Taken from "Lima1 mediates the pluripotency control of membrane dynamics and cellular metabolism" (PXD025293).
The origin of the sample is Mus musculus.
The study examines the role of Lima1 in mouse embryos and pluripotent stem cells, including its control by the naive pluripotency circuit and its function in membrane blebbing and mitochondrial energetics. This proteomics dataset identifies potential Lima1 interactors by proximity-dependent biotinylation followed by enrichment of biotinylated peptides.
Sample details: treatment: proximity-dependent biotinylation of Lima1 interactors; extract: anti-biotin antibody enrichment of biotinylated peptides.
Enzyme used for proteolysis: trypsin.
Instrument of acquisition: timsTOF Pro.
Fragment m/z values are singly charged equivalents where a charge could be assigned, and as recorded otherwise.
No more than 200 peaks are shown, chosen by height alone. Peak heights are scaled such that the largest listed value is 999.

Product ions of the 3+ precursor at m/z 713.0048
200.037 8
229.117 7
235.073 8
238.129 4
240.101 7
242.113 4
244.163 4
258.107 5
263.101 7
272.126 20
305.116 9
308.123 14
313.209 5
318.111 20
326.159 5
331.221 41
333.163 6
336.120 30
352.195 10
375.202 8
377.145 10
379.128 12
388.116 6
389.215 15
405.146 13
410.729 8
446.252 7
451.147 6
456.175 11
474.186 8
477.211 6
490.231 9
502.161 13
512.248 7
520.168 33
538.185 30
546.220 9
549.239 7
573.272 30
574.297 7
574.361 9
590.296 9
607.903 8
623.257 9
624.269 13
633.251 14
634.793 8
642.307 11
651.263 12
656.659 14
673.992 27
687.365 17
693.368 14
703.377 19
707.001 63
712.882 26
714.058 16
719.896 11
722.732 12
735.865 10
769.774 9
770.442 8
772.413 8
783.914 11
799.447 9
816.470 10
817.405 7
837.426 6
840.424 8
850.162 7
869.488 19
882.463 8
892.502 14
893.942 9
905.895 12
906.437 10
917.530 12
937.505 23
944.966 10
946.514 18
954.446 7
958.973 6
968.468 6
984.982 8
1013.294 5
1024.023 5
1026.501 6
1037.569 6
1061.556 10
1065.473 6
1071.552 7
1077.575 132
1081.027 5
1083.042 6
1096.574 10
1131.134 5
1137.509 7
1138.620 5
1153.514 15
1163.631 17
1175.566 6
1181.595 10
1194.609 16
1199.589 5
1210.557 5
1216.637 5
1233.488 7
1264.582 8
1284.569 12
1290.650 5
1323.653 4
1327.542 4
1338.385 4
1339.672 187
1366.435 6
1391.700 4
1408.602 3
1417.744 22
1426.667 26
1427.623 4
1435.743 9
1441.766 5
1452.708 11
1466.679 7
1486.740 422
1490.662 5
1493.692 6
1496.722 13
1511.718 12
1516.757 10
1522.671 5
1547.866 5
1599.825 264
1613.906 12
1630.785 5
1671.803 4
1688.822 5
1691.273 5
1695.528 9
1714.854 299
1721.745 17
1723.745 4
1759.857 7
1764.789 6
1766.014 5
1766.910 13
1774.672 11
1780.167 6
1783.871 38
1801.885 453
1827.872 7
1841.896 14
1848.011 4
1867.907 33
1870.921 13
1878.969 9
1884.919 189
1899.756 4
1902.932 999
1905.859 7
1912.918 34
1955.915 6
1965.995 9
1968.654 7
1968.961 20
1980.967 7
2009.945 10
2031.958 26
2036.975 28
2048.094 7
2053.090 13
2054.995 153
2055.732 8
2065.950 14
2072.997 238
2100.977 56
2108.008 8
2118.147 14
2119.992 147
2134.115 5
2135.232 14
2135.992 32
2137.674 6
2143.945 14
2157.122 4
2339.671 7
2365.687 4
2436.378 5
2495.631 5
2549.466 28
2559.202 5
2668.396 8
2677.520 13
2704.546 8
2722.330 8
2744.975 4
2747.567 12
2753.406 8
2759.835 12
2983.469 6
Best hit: SM[+15.9949]TSDIFFDNFIISGDRR (confidence 99%)
Modified residues: oxidation on M2 | Calculated mass: 2135.9946 Da | Precursor mass error: -1.0 ppm | Matched intensity: 62% | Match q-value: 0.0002 | Protein's organism: Mus musculus | Order not fixed by the main ion series: S1-M2, F8-D9, N10-F11, S14-D16
Peak identities: y16 1902.932; y15 1801.885; y12 1486.740; y14 1714.854; y13 1599.825; y16-18 1884.919; y11 1339.672; y9 1077.575; precursor-18^3+ 707.001; y2 331.221; y15-18 1783.871; b5-18 520.168; b5 538.185; b3 336.120; y5-17 573.272; y17-18 2031.958; b3-18 318.111; b3-64 272.126; y6 703.377; y8-17 946.514; b6-18 633.251; b4-18 405.146; b6 651.263; y6^2+ 352.195; internal FDN 377.145; y7 816.470; y5 590.296; internal DNFI 490.231; y7-17 799.447; b2 235.073; internal NFI 375.202; internal DI 229.117; internal FD 263.101; internal M[+15.9949]TSD 451.147; y2-18 313.209